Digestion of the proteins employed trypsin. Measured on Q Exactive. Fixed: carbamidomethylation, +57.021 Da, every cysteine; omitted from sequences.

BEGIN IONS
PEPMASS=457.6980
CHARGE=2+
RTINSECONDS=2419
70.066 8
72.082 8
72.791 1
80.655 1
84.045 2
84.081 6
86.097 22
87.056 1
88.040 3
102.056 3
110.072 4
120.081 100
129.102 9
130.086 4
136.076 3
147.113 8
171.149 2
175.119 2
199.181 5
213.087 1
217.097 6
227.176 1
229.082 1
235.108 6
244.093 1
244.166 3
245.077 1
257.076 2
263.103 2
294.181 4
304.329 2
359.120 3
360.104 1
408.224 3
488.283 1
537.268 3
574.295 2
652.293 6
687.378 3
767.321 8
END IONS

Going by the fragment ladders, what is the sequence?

From precursor m/z 457.6980 and charge 2+, the neutral mass comes to 913.381 Da.

With water plus a proton (19.018) as the starting point, the y ladder from the C-terminus reads:
y1 147.113: +128.095 = K
y2 294.181: +147.068 = F
y3 408.224: +114.043 = N
y4 537.268: +129.044 = E
y5 652.293: +115.025 = D
y6 767.321: +115.028 = D
Delta (MH+ - last y): 147.07 = F

Answer: the peptide is FDDENFK, with calculated mass 913.382 Da.

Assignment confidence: 99%
Fragment assignments: {"y1": 147.11, "y2": 294.18, "y3": 408.22, "y4": 537.27, "y5": 652.29, "y6": 767.32, "b2": 263.10, "y1-H2O": 129.10, "y1-NH3": 130.09, "a2": 235.11, "int(EN)": 244.09, "int(DE)": 245.08, "int(DEN)": 359.12, "int(DDE)": 360.10, "imm. E-H2O": 84.05, "imm. K-NH3": 84.08, "imm. N": 87.06, "imm. D": 88.04, "imm. E": 102.06, "imm. F": 120.08}